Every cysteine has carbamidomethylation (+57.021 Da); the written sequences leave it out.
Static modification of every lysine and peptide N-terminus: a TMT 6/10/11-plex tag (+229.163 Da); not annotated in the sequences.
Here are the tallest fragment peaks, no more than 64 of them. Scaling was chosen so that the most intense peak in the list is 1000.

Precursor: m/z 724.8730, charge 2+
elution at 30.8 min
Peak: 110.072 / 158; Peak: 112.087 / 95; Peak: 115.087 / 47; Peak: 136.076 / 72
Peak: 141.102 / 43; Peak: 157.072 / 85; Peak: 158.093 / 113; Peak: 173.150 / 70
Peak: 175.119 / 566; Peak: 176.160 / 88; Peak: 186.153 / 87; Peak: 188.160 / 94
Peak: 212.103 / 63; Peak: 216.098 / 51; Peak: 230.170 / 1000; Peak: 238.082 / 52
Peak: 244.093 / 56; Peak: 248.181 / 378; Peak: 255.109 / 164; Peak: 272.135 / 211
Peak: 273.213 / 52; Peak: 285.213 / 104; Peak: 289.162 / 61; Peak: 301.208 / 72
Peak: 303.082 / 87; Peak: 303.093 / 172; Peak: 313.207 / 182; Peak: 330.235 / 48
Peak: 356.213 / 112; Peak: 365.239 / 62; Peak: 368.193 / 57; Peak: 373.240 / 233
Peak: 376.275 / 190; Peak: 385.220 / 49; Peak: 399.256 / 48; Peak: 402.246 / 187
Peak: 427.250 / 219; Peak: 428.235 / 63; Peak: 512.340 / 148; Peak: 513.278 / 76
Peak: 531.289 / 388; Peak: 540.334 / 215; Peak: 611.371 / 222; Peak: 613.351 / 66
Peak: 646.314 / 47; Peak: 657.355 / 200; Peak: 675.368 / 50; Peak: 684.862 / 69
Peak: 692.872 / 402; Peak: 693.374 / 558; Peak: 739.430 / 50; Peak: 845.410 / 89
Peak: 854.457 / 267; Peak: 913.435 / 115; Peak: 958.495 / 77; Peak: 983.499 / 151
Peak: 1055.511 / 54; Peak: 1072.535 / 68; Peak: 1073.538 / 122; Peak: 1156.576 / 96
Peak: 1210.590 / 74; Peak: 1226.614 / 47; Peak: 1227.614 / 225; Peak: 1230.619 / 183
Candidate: M[Oxidation]NIAQDEINR (99%)
PTMs: oxidation on M1
Calculated mass: 1447.7292 Da
Bond coverage: 9 of 9
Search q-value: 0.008
Source protein: Rhoptry neck protein 3 (PF3D7_1252100, Q8I4R5)
Measured neutral mass: 1447.731 Da
Termini: one end was not made by the enzyme
Annotation: [(175.119, "y_1+"), (289.162, "y_2+"), (402.246, "y_3+"), (531.289, "y_4+"), (646.314, "y_5+"), (845.410, "y_7+"), (958.495, "y_8+"), (1072.535, "y_9+"), (675.368, "b_4+"), (158.093, "y_1-NH3+"), (272.135, "y_2-NH3+"), (385.220, "y_3-NH3+"), (513.278, "y_4-H2O+"), (1055.511, "y_9-NH3+"), (427.250, "b_2-CH4SO+"), (540.334, "b_3-CH4SO+"), (611.371, "b_4-CH4SO+"), (657.355, "b_4-H2O+"), (739.430, "b_5-CH4SO+"), (854.457, "b_6-CH4SO+"), (983.499, "b_7-CH4SO+"), (692.872, "p-CH4SO++"), (112.087, "R-NH3 immonium"), (230.170, "whole tag"), (693.374, "p-CH4SO++ isotope")]

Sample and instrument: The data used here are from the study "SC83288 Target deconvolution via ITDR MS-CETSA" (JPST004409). Taxonomy: Plasmodium falciparum. Sample conditions: run type: fraction series; material: live cells; treatment: SC83288 dose series and vehicle (DMSO); thermal challenge temperature: 37 °C; TMT channels: 10-point SC83288 concentration range and DMSO; fraction: 8. Digested with trypsin. The peptide ions were fragmented by HCD; the mass spectrometer was Q Exactive.